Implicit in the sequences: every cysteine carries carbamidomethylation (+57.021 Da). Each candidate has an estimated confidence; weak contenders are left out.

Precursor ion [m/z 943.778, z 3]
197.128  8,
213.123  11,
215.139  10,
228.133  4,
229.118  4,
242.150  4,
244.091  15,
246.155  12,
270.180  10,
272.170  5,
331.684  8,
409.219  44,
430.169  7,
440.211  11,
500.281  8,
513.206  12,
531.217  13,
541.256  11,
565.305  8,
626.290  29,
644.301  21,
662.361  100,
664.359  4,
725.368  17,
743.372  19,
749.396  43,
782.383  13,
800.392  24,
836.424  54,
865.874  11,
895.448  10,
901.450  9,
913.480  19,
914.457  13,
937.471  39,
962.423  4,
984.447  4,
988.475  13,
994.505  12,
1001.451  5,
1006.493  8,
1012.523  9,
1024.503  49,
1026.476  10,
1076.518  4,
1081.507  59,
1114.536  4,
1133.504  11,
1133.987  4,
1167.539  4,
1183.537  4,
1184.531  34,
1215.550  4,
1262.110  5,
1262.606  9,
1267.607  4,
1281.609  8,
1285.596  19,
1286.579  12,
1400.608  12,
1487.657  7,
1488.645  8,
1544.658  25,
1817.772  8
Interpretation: DGAWTLVGIVSWGSDTCSTSSPGVYAR, 99%
Mods: only the fixed ones; Elemental formula: C123H185N33O42S; Explained intensity: 68%; Source protein: Chymotrypsinogen B (CTRB1, P17538); Species: Homo sapiens; Neutral mass: 2828.312 Da; Residues whose order the peaks leave open: D1-A3, G13-S14, D15-T16, G23-V24, A26-R27
Assigned peaks:
- int(TL-18), 197.128
- int(TL), 215.139
- b3, 244.091
- y2, 246.155
- int(LVG), 270.180
- y6(2+), 331.684
- y3, 409.219
- b4, 430.169
- b5-18, 513.206
- b5, 531.217
- y5, 565.305
- b6-18, 626.290
- b6, 644.301
- y6, 662.361
- b7-18, 725.368
- b7, 743.372
- y7, 749.396
- b8-18, 782.383
- b8, 800.392
- y8, 836.424
- y16(2+), 865.874
- b9, 913.480
- y9, 937.471
- y10-18, 1006.493
- y10, 1024.503
- y11, 1184.531
- y13, 1400.608
- y15, 1544.658
- y17, 1817.772

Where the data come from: For digestion, trypsin was used.